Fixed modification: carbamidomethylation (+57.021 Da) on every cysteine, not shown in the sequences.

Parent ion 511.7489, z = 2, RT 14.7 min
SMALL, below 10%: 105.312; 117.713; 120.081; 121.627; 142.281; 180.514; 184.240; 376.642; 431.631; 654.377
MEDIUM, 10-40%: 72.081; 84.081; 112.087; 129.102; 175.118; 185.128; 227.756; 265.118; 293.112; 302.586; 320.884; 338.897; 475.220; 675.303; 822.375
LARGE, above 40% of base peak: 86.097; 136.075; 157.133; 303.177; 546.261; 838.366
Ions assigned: 175.12 [y1+], 303.18 [y2+], 475.22 [y4+], 546.26 [y5+], 675.30 [y6+], 838.37 [y7+], 185.13 [b2+], 265.12 [y5-NH3++], 157.13 [a2+], 293.11 [internal YE], 86.10 [imm. L/I], 112.09 [imm. R-NH3], 136.08 [imm. Y]
Candidate sequences:
1) AIYEAGDQR, 99%
PTMs: none | Matched intensity: 75% | Backbone bonds with an ion: 6 of 8 | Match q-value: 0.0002 | Protein's organism: Aspergillus brasiliensis | Precursor neutral mass: 1021.483 Da

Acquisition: Sample source (organism): Aspergillus brasiliensis CBS 101740. Experimental condition: strain: CBS 101740; material: conidia; treatment: untreated control; dose: 0 J/cm2. Enzyme used for proteolysis: trypsin. The spectra were recorded on Q Exactive HF.